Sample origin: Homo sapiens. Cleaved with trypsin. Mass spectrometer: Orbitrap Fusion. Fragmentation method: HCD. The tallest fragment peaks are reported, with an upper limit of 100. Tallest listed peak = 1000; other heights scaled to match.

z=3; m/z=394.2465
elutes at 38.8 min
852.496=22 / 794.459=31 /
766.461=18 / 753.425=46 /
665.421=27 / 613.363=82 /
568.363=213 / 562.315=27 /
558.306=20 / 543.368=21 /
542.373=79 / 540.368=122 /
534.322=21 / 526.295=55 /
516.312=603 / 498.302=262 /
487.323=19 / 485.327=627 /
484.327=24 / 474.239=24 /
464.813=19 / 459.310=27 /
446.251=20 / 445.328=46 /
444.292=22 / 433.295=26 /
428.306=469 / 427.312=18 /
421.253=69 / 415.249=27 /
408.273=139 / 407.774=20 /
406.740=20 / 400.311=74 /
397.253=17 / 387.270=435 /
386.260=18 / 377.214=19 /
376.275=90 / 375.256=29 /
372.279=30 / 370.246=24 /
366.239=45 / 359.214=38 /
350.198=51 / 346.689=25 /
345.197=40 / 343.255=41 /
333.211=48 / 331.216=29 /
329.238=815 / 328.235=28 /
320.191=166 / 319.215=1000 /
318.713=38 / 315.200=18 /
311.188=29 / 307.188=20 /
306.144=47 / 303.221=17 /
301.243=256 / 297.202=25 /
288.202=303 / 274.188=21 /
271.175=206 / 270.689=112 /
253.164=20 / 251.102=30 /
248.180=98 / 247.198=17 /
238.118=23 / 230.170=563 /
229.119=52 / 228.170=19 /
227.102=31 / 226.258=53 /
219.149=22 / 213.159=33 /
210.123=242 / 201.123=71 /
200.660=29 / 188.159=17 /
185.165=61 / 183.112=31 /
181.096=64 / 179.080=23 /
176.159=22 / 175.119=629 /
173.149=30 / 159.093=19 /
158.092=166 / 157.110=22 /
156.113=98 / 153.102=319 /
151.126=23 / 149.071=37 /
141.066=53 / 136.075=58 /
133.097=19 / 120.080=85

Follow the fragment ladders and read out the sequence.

Precursor record: m/z 394.2465 | charge 3+ | neutral mass 1179.718 Da.

Here is the y series, read from the C-terminus and starting from water plus a proton (19.018):
y1 175.119: +156.101 = R
y2 288.202: +113.083 = L/I
y3 387.270: +99.068 = V
y4 516.312: +129.042 = E
y5 613.363: +97.051 = P
y(n) 753.425: +140.062 = a gap (residues unknown)
y(n) 852.496: +99.071 = V
What is left from the last y ion to MH+: 328.23 = V with the terminal +229.16

Reading the b ions from the N-terminus, with a proton (1.007) as the start:
b1 329.238: +328.231 = V with the terminal +229.16
b2 428.306: +99.068 = V
b3 485.327: +57.021 = G
b4 568.363: +83.036 = T(-18.01)
b5 665.421: +97.058 = P
b6 794.459: +129.038 = E
Last b ion to MH+ minus water: 368.26 = a gap (residues unknown)

So the match is [TMT6plex]-VVGT[Dehydrated]PEVLR, and its mass works out to 1179.718 Da. The masses do not tell L from I, so that choice is not read from the ladders.

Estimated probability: 90%
Peak annotations:
ion	m/z
y1 +R	175.119
y2 +L	288.202
y3 +V	387.270
y4 +E	516.312
y5 +P	613.363
y5++	307.188
y7 +GT[Dehydrated]	753.425
y7++	377.214
y8 +V	852.496
b1 +[TMT6plex]-V	329.238
b2 +V	428.306
b3 +G	485.327
b4 +T[Dehydrated]	568.363
b5 +P	665.421
b6 +E	794.459
y1-H2O	157.110
y1-NH3	158.092
y2-NH3	271.175
y3-NH3	370.246
y4-H2O	498.302
a1	301.243
a2	400.311
a4	540.368
a6	766.461
GT[Dehydrated] internal	141.066
T[Dehydrated]P-CO internal	153.102
T[Dehydrated]P internal	181.096
VL-CO internal	185.165
EV-CO internal	201.123
VL internal	213.159
PE internal	227.102
EV internal	229.119
GT[Dehydrated]P internal	238.118
cleaved tag	230.170